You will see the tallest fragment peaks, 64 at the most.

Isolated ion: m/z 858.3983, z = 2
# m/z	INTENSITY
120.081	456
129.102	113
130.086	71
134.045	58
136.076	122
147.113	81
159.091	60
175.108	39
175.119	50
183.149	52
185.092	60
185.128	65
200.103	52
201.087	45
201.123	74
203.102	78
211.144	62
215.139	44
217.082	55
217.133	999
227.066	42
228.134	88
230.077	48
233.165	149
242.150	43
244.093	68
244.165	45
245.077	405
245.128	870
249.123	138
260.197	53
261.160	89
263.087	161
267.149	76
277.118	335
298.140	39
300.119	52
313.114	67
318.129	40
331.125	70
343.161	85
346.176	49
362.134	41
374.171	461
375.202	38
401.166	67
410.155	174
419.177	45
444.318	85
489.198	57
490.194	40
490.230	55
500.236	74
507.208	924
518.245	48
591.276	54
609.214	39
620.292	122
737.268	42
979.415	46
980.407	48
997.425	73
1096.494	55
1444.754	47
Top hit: FINDTYDGAVIPFED (confidence 0.99)
Theoretical neutral mass: 1714.7726 Da; Error: +5.5 ppm; Explained intensity: 47%
Assigned peaks: y1 at 134.045 | y2 at 263.087 | y3 at 410.155 | y4 at 507.208 | y5 at 620.292 | b2 at 261.160 | b3 at 375.202 | b4 at 490.230 | b5 at 591.276 | b9 at 997.425 | b10 at 1096.494 | y2-H2O at 245.077 | y4-H2O at 489.198 | b9-H2O at 979.415 | b9-NH3 at 980.407 | a2 at 233.165 | int(GAV) at 228.134 | int(DGA) at 244.093 | int(NDT-H2O) at 313.114 | int(NDT) at 331.125 | int(IND) at 343.161 | int(PFE) at 374.171 | imm. F at 120.081 | imm. Y at 136.076

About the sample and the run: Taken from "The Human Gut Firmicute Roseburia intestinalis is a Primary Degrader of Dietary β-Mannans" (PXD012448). The sample originates from Roseburia intestinalis L1-82. Sample details: strain: L1-82; genome: PRJNA30005; medium: YCFA with 0.5% glucose; time: mid-exponential phase. Proteolysis: trypsin. How were the spectra acquired? On Q Exactive, using HCD.